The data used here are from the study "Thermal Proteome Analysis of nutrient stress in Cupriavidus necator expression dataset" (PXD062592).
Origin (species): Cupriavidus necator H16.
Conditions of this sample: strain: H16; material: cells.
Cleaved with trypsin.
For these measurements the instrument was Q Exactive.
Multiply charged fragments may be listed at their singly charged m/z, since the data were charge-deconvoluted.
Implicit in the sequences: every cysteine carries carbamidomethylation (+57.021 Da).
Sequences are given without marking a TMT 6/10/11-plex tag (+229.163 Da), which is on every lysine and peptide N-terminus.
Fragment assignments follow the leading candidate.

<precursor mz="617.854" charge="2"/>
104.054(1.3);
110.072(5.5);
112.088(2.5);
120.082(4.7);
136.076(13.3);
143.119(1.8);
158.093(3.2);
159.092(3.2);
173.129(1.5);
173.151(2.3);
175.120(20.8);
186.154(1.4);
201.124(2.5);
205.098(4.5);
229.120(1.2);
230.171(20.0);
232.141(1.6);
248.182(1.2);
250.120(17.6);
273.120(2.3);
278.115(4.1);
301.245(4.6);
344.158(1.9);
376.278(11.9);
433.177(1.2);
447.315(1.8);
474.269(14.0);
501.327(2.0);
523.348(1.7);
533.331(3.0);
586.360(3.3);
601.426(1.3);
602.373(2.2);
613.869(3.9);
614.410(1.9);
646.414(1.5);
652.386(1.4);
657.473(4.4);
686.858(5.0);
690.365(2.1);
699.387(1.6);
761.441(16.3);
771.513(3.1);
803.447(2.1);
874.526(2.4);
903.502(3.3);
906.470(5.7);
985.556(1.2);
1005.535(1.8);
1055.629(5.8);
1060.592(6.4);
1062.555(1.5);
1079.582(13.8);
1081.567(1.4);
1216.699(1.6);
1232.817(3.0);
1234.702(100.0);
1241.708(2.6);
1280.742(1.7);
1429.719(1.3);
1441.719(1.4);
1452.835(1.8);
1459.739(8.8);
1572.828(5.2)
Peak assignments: 175.120 = y1 | 474.269 = y4 | 906.470 = y8 | 533.331 = b3 | 646.414 = b4 | 761.441 = b5 | 874.526 = b6 | 1060.592 = b8 | 158.093 = y1-NH3 | 273.120 = y2-NH3 | 344.158 = y3-NH3 | 301.245 = a1 | 1234.702 = precursor | 112.088 = immonium R-NH3 | 120.082 = immonium F | 230.171 = tag ion
Likeliest peptide: VGFIDIADR (almost certain)
PTMs: only the fixed ones
Share of listed intensity explained: 55%
Backbone bonds with an ion: 6 of 8
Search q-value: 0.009
Source protein: Argininosuccinate lyase (argH, Q0K7M0)
Protein positions: 272-280